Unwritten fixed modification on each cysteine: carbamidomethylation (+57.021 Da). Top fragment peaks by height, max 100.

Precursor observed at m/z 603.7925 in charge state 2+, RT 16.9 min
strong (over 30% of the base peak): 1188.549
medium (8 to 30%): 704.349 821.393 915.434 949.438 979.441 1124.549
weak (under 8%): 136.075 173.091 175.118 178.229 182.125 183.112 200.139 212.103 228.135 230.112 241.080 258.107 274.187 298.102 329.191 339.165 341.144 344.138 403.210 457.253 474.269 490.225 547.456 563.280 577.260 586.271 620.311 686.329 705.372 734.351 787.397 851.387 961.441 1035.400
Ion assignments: 175.118 = y1; 274.187 = y2; 474.269 = y4; 704.349 = y6; 851.387 = y7; 979.441 = y8; 490.225 = y8^2; 228.135 = b2; 686.329 = y6-H2O; 961.441 = y8-H2O; 339.165 = b3-NH3; 586.271 = b5-H2O; 200.139 = a2
Assignment: QVQM[+15.9949]TEAEVR
Confidence: 0.99
Modifications: oxidation on M4
Formula: C48H83N15O19S
Bonds covered: 6 of 9
Species: Drosophila melanogaster
Order not shown by the fragments: Q1-V2, T5-E6, A7-E8
Likely co-fragmented peptide: QEGASNYGAGPR [z=2] - 258.107 = b2; 329.191 = y3; 457.253 = y5; 620.311 = y6; 734.351 = y7; 949.438 = y10

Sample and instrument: The sample comes from Drosophila melanogaster. Conditions of this sample: strain: S2 cells; material: nuclear extract; extract: immunoprecipitation eluate. Proteins were subjected to digestion with trypsin. Instrument for these spectra: Orbitrap Fusion Lumos.